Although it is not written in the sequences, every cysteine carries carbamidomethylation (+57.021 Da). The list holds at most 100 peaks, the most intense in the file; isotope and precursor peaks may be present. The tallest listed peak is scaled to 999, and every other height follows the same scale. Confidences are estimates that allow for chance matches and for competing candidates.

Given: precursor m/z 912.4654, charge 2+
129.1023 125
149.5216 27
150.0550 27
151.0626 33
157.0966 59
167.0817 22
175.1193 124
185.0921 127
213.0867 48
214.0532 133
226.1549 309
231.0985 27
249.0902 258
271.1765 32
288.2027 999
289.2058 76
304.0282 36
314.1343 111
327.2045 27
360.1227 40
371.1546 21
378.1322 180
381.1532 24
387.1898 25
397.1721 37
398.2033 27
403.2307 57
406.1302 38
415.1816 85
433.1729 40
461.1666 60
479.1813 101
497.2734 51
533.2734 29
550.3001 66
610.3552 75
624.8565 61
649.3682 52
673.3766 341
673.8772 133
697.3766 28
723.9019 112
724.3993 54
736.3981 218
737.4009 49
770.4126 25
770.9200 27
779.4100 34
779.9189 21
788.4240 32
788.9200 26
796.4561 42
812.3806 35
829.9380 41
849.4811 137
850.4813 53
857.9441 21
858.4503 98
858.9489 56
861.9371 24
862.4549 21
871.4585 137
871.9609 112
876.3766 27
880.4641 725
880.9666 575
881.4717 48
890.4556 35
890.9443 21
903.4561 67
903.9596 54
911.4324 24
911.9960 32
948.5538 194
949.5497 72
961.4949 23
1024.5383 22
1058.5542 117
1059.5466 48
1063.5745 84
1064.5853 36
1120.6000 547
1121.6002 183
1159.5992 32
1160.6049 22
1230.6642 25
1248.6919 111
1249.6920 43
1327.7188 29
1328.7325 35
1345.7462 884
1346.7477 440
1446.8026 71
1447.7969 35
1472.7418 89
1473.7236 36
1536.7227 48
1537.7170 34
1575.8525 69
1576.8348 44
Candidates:
* TM[Oxidation]ETPKGDVISVFDLR (0.99)
PTMs: oxidation on M2 | Precursor error: +1.5 ppm | Cleavages seen: 15 of 15 | Protein: S-ribosylhomocysteine lyase (ygaG, A0AAI8QHG8) | Residues: 24-39 | Organism: Helicobacter cinaedi | Observed mass: 1822.916 Da | Order taken from the database: none
Identified fragments: 175.1193 y1 +R | 288.2027 y2 +L | 403.2307 y3 +D | 550.3001 y4 +F | 649.3682 y5 +V | 736.3981 y6 +S | 849.4811 y7 +I | 948.5538 y8 +V | 1063.5745 y9 +D | 1120.6000 y10 +G | 1248.6919 y11 +K | 624.8565 y11++ | 1345.7462 y12 +P | 673.3766 y12++ | 1446.8026 y13 +T | 723.9019 y13++ | 1575.8525 y14 +E | 788.4240 y14++ | 861.9371 y15++ +M[Oxidation] | 249.0902 b2 +TM[Oxidation] | 378.1322 b3 +E | 479.1813 b4 +T | 876.3766 b8 | 1536.7227 b14 | 271.1765 y2-NH3 | 533.2734 y4-NH3 | 1328.7325 y12-NH3 | 779.4100 y14-H2O++ | 829.9380 y15-CH4SO++ | 185.0921 b2-CH4SO | 314.1343 b3-CH4SO | 360.1227 b3-H2O | 415.1816 b4-CH4SO | 461.1666 b4-H2O | 812.3806 b8-CH4SO | 880.4641 prec-CH4SO++ | 903.4561 prec-H2O++ | 213.0867 internal-ET-H2O | 226.1549 internal-PK | 231.0985 internal-ET | 327.2045 internal-TPK | 398.2033 internal-PKGD | 497.2734 internal-PKGDV | 610.3552 internal-PKGDVI | 289.2058 y2 M+1 | 673.8772 y12++ M+1 | 724.3993 y13++ M+1 | 737.4009 y6 M+1 | 779.9189 y14-H2O++ M+1 | 788.9200 y14++ M+1 | 850.4813 y7 M+1 | 880.9666 prec-CH4SO++ M+1 | 881.4717 prec-CH4SO++ M+2 | 903.9596 prec-H2O++ M+1 | 949.5497 y8 M+1 | 1064.5853 y9 M+1 | 1121.6002 y10 M+1 | 1249.6920 y11 M+1 | 1346.7477 y12 M+1 | 1447.7969 y13 M+1 | 1537.7170 b14 M+1

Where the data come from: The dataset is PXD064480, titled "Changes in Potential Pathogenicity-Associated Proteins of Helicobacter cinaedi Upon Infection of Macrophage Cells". The sample analysed here came from Helicobacter cinaedi CCUG 18818 = ATCC BAA-847. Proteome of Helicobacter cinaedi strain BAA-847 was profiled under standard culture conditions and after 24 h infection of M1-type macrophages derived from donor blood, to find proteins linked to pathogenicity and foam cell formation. Protein digestion was performed with trypsin. Instrument used: Q Exactive HF.